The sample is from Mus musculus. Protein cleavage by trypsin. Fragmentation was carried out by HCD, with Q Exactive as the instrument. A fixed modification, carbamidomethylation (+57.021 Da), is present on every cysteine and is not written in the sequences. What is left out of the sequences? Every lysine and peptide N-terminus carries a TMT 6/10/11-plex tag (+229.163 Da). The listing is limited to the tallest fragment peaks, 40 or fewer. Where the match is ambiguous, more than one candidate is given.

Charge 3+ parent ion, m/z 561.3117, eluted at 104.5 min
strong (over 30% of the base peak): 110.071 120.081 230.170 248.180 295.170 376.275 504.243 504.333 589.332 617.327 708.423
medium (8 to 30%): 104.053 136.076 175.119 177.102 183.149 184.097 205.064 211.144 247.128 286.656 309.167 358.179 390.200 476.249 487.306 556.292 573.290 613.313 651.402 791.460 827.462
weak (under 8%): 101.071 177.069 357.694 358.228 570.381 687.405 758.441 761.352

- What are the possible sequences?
  CNIPIM[+15.9949]GFQK
How sure: firm
Alternatives: n/a

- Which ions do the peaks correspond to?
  {"376.275": "y1", "504.333": "y2", "651.402": "y3", "708.423": "y4", "390.200": "b1", "504.243": "b2", "617.327": "b3", "827.462": "b5", "487.306": "y2-NH3", "791.460": "y5-CH4SO", "476.249": "a2", "589.332": "a3", "177.069": "M[+15.9949]G-CO internal", "183.149": "IP-CO internal", "205.064": "M[+15.9949]G internal", "211.144": "IP internal", "358.179": "PIM[+15.9949] internal", "101.071": "imm Q", "104.053": "imm M", "120.081": "imm F", "230.170": "intact tag"}

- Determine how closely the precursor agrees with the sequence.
  The theoretical m/z is 561.3105, which gives an error of +2.1 ppm.

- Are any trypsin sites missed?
  Zero missed sites.

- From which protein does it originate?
  Lysyl oxidase homolog 2 (Loxl2, P58022), residues 427 to 436.